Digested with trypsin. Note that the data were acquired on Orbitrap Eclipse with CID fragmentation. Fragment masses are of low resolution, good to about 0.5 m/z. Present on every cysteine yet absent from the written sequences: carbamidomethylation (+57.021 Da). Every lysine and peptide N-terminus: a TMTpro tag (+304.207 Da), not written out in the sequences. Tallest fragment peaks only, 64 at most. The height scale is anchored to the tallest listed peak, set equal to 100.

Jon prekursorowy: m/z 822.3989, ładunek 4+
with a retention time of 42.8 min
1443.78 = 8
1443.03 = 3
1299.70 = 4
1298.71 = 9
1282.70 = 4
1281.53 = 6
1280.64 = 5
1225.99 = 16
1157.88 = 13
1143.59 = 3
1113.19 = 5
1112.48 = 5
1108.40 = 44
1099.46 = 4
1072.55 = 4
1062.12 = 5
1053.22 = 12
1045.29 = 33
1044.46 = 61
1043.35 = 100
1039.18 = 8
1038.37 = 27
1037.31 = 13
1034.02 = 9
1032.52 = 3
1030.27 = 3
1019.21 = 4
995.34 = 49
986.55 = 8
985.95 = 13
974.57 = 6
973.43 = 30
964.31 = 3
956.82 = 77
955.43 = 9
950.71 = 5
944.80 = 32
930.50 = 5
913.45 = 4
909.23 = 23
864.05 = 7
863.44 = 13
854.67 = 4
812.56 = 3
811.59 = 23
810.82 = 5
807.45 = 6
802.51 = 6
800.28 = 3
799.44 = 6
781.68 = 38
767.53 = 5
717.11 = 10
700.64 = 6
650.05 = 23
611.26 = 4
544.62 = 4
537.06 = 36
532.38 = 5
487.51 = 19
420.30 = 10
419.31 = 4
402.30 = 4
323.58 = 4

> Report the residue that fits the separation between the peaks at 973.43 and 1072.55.
The difference is 99.12, which corresponds to valine (V), residue mass 99.07.

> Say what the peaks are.
402.30 y3 +ARR | 973.43 y8 | 487.51 y8^2+ | 1072.55 y9 +V | 537.06 y9^2+ | 1298.71 y11 +PE | 650.05 y11^2+ | 863.44 y16^2+ | 1062.12 y20^2+ | 1112.48 y21^2+ +T | 1225.99 y23^2+ +PE | 956.82 y27^3+ | 420.30 b1 +D | 419.31 b5^2+ | 532.38 b7^2+ +PE | 611.26 b9^2+ +TG | 717.11 b11^2+ +PN | 781.68 b12^2+ +E | 909.23 b15^2+ +SPA | 944.80 b16^2+ +A | 995.34 b17^2+ +T | 1043.35 b18^2+ +P | 1108.40 b19^2+ +E | 1157.88 b20^2+ +V | 1038.37 b27^3+ | 955.43 y8-H2O | 1280.64 y11-H2O | 1281.53 y11-NH3 | 1053.22 y20-H2O^2+ | 985.95 b17-H2O^2+ | 974.57 y8 M+1 | 1282.70 y11-NH3 M+1 | 1299.70 y11 M+1

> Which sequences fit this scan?
DSSSRPETGPNESPAATPEVPTEEDARR, confident